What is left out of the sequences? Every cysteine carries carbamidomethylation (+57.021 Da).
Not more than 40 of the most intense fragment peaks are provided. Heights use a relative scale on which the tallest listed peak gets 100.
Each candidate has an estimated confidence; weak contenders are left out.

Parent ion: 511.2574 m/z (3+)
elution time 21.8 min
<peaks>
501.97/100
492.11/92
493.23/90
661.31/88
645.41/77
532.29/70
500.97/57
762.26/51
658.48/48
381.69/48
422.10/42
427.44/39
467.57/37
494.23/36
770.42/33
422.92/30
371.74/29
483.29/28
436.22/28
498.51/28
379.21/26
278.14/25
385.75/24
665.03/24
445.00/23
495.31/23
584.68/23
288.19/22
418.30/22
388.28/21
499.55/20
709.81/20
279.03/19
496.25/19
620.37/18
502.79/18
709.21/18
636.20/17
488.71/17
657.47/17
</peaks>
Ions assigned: 288.19 -> y2+ +LR; 532.29 -> y4+ +DE; 661.31 -> y5+ +E; 762.26 -> y6+ +T; 381.69 -> y6++; 645.41 -> y11++; 709.81 -> y12++ +E; 657.47 -> b6+; 770.42 -> b7+ +I; 385.75 -> b7++; 436.22 -> b8++ +T; 500.97 -> b9++ +E
Potential peptides:
1) LEKNGDITEDELR (confidence 99%)
Elemental formula: C63H106N18O26
Calculated monoisotopic mass: 1530.7526 Da
Intensity explained: 36%
Backbone bonds with an ion: 7 of 12
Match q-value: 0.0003
Protein: Ribosome-recycling factor (frr, P81101)
Species: Bacillus subtilis
Precursor neutral mass: 1530.750 Da

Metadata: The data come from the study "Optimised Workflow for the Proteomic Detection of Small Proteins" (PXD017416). Sample species: Bacillus subtilis subsp. subtilis str. 168. Sample conditions: strain: 168 trp+; material: cells (intracellular proteins); extract: Arg-C digest; method: LTQ Orbitrap Elite, CID. Fragment ions were generated by CID. Expect fragment mass errors of up to 0.5 m/z.